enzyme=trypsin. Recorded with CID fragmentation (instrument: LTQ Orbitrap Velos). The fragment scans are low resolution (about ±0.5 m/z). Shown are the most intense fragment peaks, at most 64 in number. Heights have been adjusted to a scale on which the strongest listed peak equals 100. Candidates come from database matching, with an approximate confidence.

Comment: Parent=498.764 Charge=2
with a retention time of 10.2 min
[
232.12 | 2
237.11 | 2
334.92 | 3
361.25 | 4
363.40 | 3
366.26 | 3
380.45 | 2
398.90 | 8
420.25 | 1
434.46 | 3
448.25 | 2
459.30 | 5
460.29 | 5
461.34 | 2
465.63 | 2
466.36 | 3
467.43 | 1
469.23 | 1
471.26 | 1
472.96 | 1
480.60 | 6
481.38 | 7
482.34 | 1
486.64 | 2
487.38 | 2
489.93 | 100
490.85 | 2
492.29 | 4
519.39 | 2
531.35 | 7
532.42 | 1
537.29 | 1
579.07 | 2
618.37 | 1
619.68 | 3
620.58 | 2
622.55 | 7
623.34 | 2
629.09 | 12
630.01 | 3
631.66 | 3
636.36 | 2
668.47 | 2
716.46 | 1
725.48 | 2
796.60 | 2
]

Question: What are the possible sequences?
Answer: EAAGHAVSVR, 99%

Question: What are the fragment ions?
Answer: 361.25 = y3+ | 460.29 = y4+ | 531.35 = y5+ | 725.48 = y7+ | 363.40 = y7++ | 398.90 = y8++ | 434.46 = y9++ | 466.36 = b5+ | 489.93 = p-H2O++ | 461.34 = y4+ 13C | 532.42 = y5+ 13C

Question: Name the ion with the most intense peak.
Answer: The ion at m/z 489.93 is p-H2O++, corresponding to the whole peptide after loss of water.

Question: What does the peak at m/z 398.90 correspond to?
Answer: Identity of m/z 398.90: y8++ - the last 8 residues (AGHAVSVR), charge 2+.

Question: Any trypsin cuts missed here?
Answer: None present.

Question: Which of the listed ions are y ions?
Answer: y3, y4, y5, y7, y8 and y9.